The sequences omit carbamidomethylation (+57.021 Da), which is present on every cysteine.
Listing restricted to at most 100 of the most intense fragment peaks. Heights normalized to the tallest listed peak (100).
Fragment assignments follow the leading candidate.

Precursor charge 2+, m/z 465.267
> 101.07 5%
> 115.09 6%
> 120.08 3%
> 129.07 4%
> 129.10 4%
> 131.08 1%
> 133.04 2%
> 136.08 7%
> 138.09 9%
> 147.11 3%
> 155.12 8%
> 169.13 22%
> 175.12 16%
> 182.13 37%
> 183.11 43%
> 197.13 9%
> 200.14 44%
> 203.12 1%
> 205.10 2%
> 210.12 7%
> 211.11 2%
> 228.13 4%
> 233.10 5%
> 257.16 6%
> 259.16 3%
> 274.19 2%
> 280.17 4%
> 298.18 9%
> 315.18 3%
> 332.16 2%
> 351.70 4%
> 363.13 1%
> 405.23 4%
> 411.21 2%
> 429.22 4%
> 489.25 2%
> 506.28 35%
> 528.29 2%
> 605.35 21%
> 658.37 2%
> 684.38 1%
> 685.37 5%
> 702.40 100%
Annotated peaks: 101.07 [a1], 169.13 [internal-VP-28], 175.12 [y1], 197.13 [internal-VP], 200.14 [a2], 205.10 [internal-TM-28], 210.12 [b2-18], 211.11 [b2-17], 228.13 [b2], 233.10 [internal-TM], 257.16 [y2-17], 274.19 [y2], 280.17 [internal-PVT-18], 298.18 [internal-PVT], 332.16 [internal-VTM], 351.70 [y6^2+], 405.23 [y3], 429.22 [internal-PVTM], 489.25 [y4-17], 506.28 [y4], 528.29 [internal-PVTMV], 605.35 [y5], 684.38 [y6-18], 685.37 [y6-17], 702.40 [y6]
Best hit: QVPVTMVR [very high, 99%]
Mods: none
Share of listed intensity explained: 69%
Neutral mass: 928.519 Da
Order not fixed by the main ion series: Q1-V2

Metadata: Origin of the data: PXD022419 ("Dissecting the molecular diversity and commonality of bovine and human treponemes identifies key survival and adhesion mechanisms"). Sample conditions: organism: Treponema pedis; material: cell pellet. Enzymatic digestion was performed using trypsin. Acquisition instrument: Q Exactive.